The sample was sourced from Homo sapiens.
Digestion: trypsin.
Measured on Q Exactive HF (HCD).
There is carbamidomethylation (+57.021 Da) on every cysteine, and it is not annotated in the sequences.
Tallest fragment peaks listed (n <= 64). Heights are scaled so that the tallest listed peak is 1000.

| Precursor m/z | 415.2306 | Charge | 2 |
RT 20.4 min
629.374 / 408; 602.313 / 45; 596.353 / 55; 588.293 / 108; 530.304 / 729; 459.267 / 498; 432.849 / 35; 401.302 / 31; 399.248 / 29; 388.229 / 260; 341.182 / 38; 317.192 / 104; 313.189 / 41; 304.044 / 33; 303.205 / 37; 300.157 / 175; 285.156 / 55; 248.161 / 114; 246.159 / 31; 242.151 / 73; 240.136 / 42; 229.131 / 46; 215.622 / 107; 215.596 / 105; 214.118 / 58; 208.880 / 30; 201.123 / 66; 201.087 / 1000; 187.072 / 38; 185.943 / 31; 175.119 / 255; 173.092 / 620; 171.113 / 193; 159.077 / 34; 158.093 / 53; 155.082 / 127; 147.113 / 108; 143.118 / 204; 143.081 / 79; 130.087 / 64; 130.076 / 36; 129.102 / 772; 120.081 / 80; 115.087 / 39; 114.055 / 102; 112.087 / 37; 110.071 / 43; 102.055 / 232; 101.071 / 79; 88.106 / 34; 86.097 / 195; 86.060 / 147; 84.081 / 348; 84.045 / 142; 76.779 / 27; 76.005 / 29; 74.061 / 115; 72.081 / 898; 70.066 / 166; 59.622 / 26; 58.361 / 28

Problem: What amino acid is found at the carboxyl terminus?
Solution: Arginine (R)

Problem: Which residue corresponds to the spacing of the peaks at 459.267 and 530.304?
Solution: The residue mass of alanine (A) is 71.037, which matches the gap of 71.037.

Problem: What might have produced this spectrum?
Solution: AEVAAAAAR [confident]

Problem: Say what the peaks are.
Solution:
201.087: b2
72.081: imm V
530.304: y6
173.092: a2
459.267: y5
629.374: y7
388.229: y4
175.119: y1
102.055: imm E
143.118: int(VA-CO)
171.113: int(VA)
300.157: b3
84.045: imm E-H2O
317.192: y3
143.081: int(AA)
242.151: int(VAA)
214.118: int(AAA)
285.156: int(AAAA)
158.093: y1-NH3
229.131: y2-NH3
313.189: int(VAAA)
115.087: int(AA-CO)
112.087: imm R-NH3
246.159: y2

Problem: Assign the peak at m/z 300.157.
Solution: Assignment for m/z 300.157: b3, i.e. the first 3 residues (AEV), charge 1+.

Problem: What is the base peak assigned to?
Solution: The ion b2 accounts for m/z 201.087: the first 2 residues (AE), charge 1+.